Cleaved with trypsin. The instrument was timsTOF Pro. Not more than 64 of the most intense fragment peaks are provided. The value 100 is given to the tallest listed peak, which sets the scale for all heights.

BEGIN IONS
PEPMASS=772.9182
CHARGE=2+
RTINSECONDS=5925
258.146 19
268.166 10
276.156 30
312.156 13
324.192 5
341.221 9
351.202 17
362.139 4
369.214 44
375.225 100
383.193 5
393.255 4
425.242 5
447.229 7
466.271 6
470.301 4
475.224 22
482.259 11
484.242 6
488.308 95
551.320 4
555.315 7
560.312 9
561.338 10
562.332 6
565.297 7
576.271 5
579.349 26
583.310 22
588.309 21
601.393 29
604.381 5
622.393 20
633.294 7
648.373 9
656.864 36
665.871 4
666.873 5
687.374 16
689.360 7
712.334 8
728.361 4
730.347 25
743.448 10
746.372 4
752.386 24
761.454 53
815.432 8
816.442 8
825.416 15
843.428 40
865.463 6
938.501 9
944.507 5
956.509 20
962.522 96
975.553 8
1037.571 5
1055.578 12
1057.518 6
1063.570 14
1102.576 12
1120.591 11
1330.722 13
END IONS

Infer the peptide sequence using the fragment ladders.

Since the precursor at m/z 772.9182 has charge 2+, its neutral mass is 1543.822 Da.

Reading from the C-terminal end, the y series starts at water plus a proton (19.018):
y2 276.156: +257.138 = a gap (could be E + K, or R + T, in either order)
y3 375.225: +99.069 = V
y4 488.308: +113.083 = L/I
y5 601.393: +113.085 = L/I
y6 752.386: +150.993 = C(+47.98)
y7 865.463: +113.077 = L/I
y8 962.522: +97.059 = P
y9 1063.570: +101.048 = T
y10 1120.591: +57.021 = G
y12 1330.722: +210.131 = a gap (could be L/I + P, in either order)
The gap from the last y ion to the whole peptide (MH+) is 214.11, which corresponds to a gap (could be D + V, in either order)

For the b series, read from the N-terminus and start from a proton (1.007):
b 312.156: +311.149 = a gap, left open
b 425.242: +113.086 = L/I
b 482.259: +57.017 = G
b 583.310: +101.051 = T
b 1057.518: +474.208 = a gap, left open

Between the cleavages of b 312.156 and y 1330.722, by the precursor mass: 97.04 = P

So far the sequence reads <214.11>PLGTPLC[Trioxidation]LLV<257.138>, with masses in place of the unread parts. L = Leu or Ile.

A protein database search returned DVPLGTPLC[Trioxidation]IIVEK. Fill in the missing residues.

DV weighs 214.095, for the gap of 214.11.
EK weighs 257.138, for the gap of 257.138.
Whole peptide: calculated 1543.817 Da, measured 1543.822.

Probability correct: 0.90
Peak assignments:
* 276.156 = y2
* 375.225 = y3
* 488.308 = y4
* 601.393 = y5
* 752.386 = y6
* 865.463 = y7
* 962.522 = y8
* 1063.570 = y9
* 1120.591 = y10
* 1330.722 = y12
* 665.871 = y12 2+
* 312.156 = b3
* 425.242 = b4
* 482.259 = b5
* 583.310 = b6
* 1057.518 = b10
* 258.146 = y2-H2O
* 470.301 = y4-H2O
* 944.507 = y8-H2O
* 1102.576 = y10-H2O
* 656.864 = y12-H2O 2+
* 565.297 = b6-H2O
* 555.315 = a6
* 268.166 = internal PLG
* 362.139 = internal PLC[Trioxidation]
* 369.214 = internal PLGT
* 475.224 = internal PLC[Trioxidation]I
* 579.349 = internal PLGTPL
* 588.309 = internal PLC[Trioxidation]II
* 687.374 = internal PLC[Trioxidation]IIV